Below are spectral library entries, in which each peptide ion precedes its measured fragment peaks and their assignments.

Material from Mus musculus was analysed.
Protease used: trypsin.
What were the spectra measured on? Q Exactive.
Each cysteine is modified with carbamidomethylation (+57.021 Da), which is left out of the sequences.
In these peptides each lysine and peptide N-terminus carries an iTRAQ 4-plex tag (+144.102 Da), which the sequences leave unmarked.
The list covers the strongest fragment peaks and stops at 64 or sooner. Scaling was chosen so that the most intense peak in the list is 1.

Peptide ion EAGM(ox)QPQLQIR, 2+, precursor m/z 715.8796
110.07 0.241
112.09 0.111 immonium R-NH3
136.08 0.097
145.11 0.749 intact tag
158.09 0.169 y1-NH3
163.12 0.078
175.12 1.000 y1
178.21 0.154
188.15 0.100
226.12 0.124
228.13 0.115
228.18 0.083
230.20 0.096
242.15 0.086
244.18 0.184
246.16 0.308 a1
258.19 0.198
271.18 0.089 y2-NH3
273.17 0.102
274.15 0.332 b1
288.20 0.128 y2
291.21 0.601
337.15 0.072
339.20 0.084 internal PQL
344.20 0.146
345.19 0.100 b2
357.26 0.089
376.19 0.074
402.21 0.163 b3
404.30 0.158
416.26 0.071 y3
443.27 0.249
459.23 0.085
470.35 0.114
485.25 0.210 b4-CH4SO
502.27 0.084
517.38 0.083
526.31 0.137
544.32 0.114
549.24 0.069 b4
562.25 0.099
566.27 0.144
597.35 0.143
603.30 0.089
613.31 0.128 b5-CH4SO
615.36 0.073
616.32 0.081
651.33 0.144
677.31 0.081 b5
683.89 0.266 prec-CH4SO(2+)
737.43 0.084 y6-NH3
742.42 0.098
754.46 0.723 y6
778.47 0.073
838.42 0.076 b7-CH4SO
882.52 0.102 y7
965.55 0.118 y8-CH4SO
1022.58 0.247 y9-CH4SO
1093.61 0.454 y10-CH4SO
1123.44 0.093
1205.63 0.097
1222.52 0.102
1222.66 0.552
1285.64 0.105
ID confidence: 99%

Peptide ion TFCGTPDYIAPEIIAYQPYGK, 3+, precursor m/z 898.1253
110.07 0.120
120.08 0.087 immonium F
126.06 0.280
131.82 0.052
136.08 0.324 immonium Y
138.05 1.000
144.07 0.073
145.11 0.311 intact tag
159.09 0.065
167.08 0.067
168.07 0.217
175.12 0.228
186.08 0.152
199.11 0.142
201.12 0.062
204.09 0.279
213.09 0.166
227.10 0.477
229.13 0.107
235.40 0.059
259.15 0.186
291.21 0.519 y1
298.14 0.134 internal APE
299.33 0.064
333.17 0.071
340.19 0.203 internal PEI
348.16 0.068
348.24 0.261 y2
360.17 0.069
372.24 0.140
425.28 0.082
451.24 0.108
454.32 0.090
462.25 0.116
501.28 0.535
511.30 0.144 y3
521.23 0.070
525.26 0.107 a3
531.26 0.084
538.28 0.210
543.29 0.077
553.26 0.090 b3
574.30 0.108
600.35 0.450
608.35 0.658 y4
610.28 0.149 b4
616.29 0.092
693.32 0.202 b5-H2O
701.43 0.071
711.33 0.367 b5
718.40 0.099
719.39 0.096 y5-NH3
747.42 0.198 y12(2+)
817.38 0.237
881.39 0.092
882.48 0.068
917.50 0.073
923.41 0.490 b7
970.51 0.140 y7
1058.47 0.087 a8
1086.46 0.200 b8
1114.57 0.079
1270.60 0.118 b10
1578.83 0.070
ID confidence: 99%

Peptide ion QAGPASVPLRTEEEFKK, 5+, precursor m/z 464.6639
110.07 0.262
120.08 0.137 immonium F
136.08 0.130
145.11 0.406 intact tag
158.09 0.049
159.11 0.162
163.12 0.161
175.12 0.196
183.15 0.141 internal PL-CO
211.14 0.047 internal PL
228.18 0.093
235.12 0.055
258.19 0.056
272.17 0.259
273.17 0.189 b1
291.21 1.000 y1
301.20 0.050
314.13 0.071
317.16 0.048
338.73 0.049
344.20 0.134 b2
348.24 0.049
349.24 0.071
352.73 0.057
355.74 0.186 y3(2+)
362.25 0.057
388.27 0.054
390.28 0.137
391.18 0.124
401.23 0.720 b3
404.30 0.129
411.26 0.050 y4-H2O(2+)
420.27 0.076 y4(2+)
428.27 0.064
477.28 0.067
484.79 0.066 y5(2+)
489.95 0.136 y9(3+)
515.30 0.084
516.30 0.063
516.63 0.087
521.64 0.051
521.97 0.083
522.30 0.705 y10(3+)
537.35 0.197
538.25 0.064
541.32 0.068 a5
563.41 0.048 y2
569.32 0.177 b5
599.83 0.075 y7(2+)
638.34 0.359 b6-H2O
646.85 0.088
652.38 0.132
656.35 0.109 b6
656.41 0.056
669.37 0.078 y8-NH3(2+)
710.90 0.268
713.51 0.069
726.37 0.053 internal PLRTEE
782.95 0.140 y10(2+)
783.41 0.351
783.49 0.048
784.51 0.052
803.52 0.080
855.42 0.070
ID confidence: 99%

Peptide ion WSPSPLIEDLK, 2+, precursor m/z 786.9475
110.07 0.209
120.08 0.181
136.08 0.649
145.11 0.451 intact tag
145.11 0.093
157.10 0.058
159.09 0.137 immonium W
164.92 0.091
173.09 0.073
175.12 0.245
183.15 0.129
185.09 0.100
197.13 0.094
211.14 0.206
223.11 0.061
226.12 0.152
228.13 0.092
228.18 0.065
243.13 0.071
244.09 0.086
246.16 0.128
254.11 0.123
258.19 0.086
274.15 0.332
291.21 0.619 y1
298.18 0.073 internal SPL
331.19 0.325 b1
350.13 0.072
357.17 0.058
373.22 0.202
387.24 0.086
395.23 0.114 internal PSPL
402.25 0.069
404.30 1.000 y2
418.22 0.104 b2
444.26 0.160
458.27 0.309
501.28 0.116
502.28 0.254
518.31 0.117
519.31 0.262
527.30 0.163
531.29 0.075
545.30 0.166
560.24 0.189
568.30 0.142 internal PLIED
584.29 0.075 b4-H2O
602.35 0.205
610.29 0.058
628.34 0.062
629.34 0.207
630.34 0.575
646.35 0.138
648.37 0.253 y4
656.34 0.201
674.35 0.269
729.41 0.119
761.45 0.173 y5
789.39 0.090
806.42 0.516
812.45 0.072 b6
971.59 0.312 y7
1155.67 0.244 y9
1242.70 0.135 y10
ID confidence: 99%

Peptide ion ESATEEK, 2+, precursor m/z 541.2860
110.07 0.060
142.94 0.041
143.08 0.030
144.07 0.033
145.11 0.301 intact tag
160.00 0.029
163.12 0.092
164.92 0.144
175.12 0.110
186.08 0.032
228.18 0.073
246.16 0.316 a1
274.15 0.340 b1
291.21 0.618 y1
300.83 0.075
306.85 0.045
322.83 0.038
361.18 0.145 b2
371.16 0.041
402.25 0.126 y2-H2O
404.23 0.086 a3
414.21 0.052 b3-H2O
420.26 0.406 y2
420.78 0.147
432.22 0.237 b3
442.77 0.225
450.23 0.107
459.76 0.133
489.24 0.043
508.77 0.044
515.26 0.108 b4-H2O
523.27 0.050
531.29 0.098 y3-H2O
532.28 0.271 prec-H2O(2+)
533.27 0.102 b4
549.30 0.195 y3
565.26 0.065
634.32 0.041 a5
644.30 0.068 b5-H2O
650.35 0.351 y4
651.34 0.096
652.33 0.053
662.31 0.182 b5
664.32 0.043
693.32 0.039
721.39 0.193 y5
750.34 0.121
763.36 0.030 a6
788.39 0.041
790.41 0.086 y6-H2O
791.35 0.134 b6
808.42 0.697 y6
809.36 0.053
809.43 0.165
810.37 0.042
851.39 0.037
871.43 0.033
872.42 0.056
901.44 0.046
918.51 0.058
919.44 0.244
937.46 1.000
938.58 0.136
940.58 0.065
ID confidence: 99%